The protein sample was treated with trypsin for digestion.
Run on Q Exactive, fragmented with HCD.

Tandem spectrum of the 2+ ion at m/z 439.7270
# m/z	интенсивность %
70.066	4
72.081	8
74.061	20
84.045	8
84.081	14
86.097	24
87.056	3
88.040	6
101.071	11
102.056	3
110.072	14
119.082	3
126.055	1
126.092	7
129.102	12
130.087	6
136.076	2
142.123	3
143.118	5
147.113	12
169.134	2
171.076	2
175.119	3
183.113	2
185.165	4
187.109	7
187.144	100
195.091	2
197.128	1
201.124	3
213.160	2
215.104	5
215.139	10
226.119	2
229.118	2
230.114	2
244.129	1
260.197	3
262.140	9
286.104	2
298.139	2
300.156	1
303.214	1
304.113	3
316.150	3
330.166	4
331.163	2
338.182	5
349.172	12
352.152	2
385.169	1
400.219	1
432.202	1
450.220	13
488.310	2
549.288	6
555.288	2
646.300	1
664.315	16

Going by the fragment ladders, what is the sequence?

Precursor m/z = 439.7270, charge = 2+, neutral mass = 877.439 Da.

We read the y series from the C-terminus, starting from water plus a proton (19.018):
y1 147.113: +128.095 = K
y2 262.140: +115.027 = D
y3 349.172: +87.032 = S
y4 450.220: +101.048 = T
y5 549.288: +99.068 = V
y6 664.315: +115.027 = D
What remains between the final y ion and the whole peptide (MH+)? 214.13 = a gap, perhaps L/I + T

b series, N-terminal residue first, counted from a proton (1.007):
b2 215.139: +214.132 = a gap, perhaps L/I + T
b3 330.166: +115.027 = D

Combined: [214.132 Da]DVTSDK. These steps give only the mass of each gap.

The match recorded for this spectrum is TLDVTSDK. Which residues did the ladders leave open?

214.132 Da is TL, whose residues add up to 214.132.
Calculated mass 877.439 Da; observed 877.439 Da.

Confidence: 0.99
Peaks accounted for:
72.081 imm V
74.061 a_1
84.081 imm K-NH3
86.097 imm L/I
88.040 imm D
129.102 y_1-H2O
130.087 y_1-NH3
147.113 y_1
183.113 int. VT-H2O
187.109 int. DV-CO
187.144 a_2
197.128 b_2-H2O
201.124 int. VT
215.104 int. DV
215.139 b_2
229.118 int. LD
244.129 y_2-H2O
262.140 y_2
286.104 int. TSD-H2O
298.139 int. DVT-H2O
304.113 int. TSD
316.150 int. DVT
330.166 b_3
331.163 y_3-H2O
349.172 y_3
450.220 y_4
549.288 y_5
646.300 y_6-H2O
664.315 y_6